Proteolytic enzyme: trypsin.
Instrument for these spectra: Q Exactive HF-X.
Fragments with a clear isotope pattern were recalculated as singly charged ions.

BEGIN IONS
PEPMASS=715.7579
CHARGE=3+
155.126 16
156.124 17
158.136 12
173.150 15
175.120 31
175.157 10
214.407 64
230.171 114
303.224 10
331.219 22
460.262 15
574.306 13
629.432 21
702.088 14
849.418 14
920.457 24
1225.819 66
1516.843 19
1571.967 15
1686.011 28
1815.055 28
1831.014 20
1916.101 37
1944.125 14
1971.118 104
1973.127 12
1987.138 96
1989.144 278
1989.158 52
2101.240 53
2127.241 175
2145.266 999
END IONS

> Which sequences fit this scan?
(+229.16)-TENSTSAPAAK(+229.16)PK(+229.16)R
Match confidence: 0.99

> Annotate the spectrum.
y1: 175.120
intact tag: 230.171
a1: 303.224
b1: 331.219
b2: 460.262
b3: 574.306
y3: 629.432
b6: 849.418
b7: 920.457
y7: 1225.819
b11: 1516.843
y11: 1571.967
y12: 1686.011
y13: 1815.055
p: 2145.266

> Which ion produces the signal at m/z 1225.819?
m/z 1225.819 is y7: the last 7 residues (PAAKPKR), charge 1+.